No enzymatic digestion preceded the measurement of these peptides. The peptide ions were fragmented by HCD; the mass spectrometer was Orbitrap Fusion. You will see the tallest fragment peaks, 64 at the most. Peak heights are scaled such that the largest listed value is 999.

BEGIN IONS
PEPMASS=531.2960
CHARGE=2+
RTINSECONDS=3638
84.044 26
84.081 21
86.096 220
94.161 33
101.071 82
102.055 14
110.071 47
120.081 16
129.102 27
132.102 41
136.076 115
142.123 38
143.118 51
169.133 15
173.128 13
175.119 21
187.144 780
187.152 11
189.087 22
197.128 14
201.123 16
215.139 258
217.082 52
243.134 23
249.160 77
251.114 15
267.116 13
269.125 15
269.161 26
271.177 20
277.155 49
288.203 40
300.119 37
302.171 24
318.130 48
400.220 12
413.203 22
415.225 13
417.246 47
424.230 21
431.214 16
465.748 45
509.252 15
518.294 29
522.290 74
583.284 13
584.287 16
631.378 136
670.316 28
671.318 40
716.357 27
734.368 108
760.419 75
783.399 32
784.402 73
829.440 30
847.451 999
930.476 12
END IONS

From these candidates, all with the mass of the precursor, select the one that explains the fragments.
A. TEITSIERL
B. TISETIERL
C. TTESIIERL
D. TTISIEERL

Selected: B, TISETIERL.

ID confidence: 99%
Fragment ions: [(84.04, "immonium E-H2O"), (86.10, "immonium L/I"), (102.06, "immonium E"), (132.10, "y1"), (173.13, "internal IS-CO"), (187.14, "a2"), (189.09, "internal SE-CO"), (197.13, "b2-H2O"), (201.12, "internal IS"), (215.14, "b2"), (217.08, "internal SE"), (243.13, "internal IE"), (271.18, "y2-NH3"), (288.20, "y2"), (300.12, "internal SET-H2O"), (302.17, "b3"), (318.13, "internal SET"), (400.22, "y3-NH3"), (413.20, "b4-H2O"), (415.23, "y7-H2O(2+)"), (417.25, "y3"), (424.23, "y7(2+)"), (431.21, "b4"), (465.75, "b8(2+)"), (522.29, "precursor-H2O(2+)"), (631.38, "y5"), (760.42, "y6"), (829.44, "y7-H2O"), (847.45, "y7")]